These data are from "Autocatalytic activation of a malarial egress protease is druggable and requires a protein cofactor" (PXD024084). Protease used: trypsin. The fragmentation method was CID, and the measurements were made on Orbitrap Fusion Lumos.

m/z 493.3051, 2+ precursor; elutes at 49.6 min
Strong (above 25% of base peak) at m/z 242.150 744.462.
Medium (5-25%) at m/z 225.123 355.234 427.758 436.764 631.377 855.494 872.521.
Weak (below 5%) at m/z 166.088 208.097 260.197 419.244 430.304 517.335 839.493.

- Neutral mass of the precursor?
  Subtract 1.00728 from the m/z and multiply the result by 2: 984.596 Da.

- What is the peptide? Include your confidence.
  IQINSGLLK [99%]

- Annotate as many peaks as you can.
  225.123,b2-NH3
242.150,b2
260.197,y2
355.234,b3
427.758,y8-H2O++
430.304,y4
436.764,y8++
517.335,y5
631.377,y6
744.462,y7
839.493,b8
855.494,y8-NH3
872.521,y8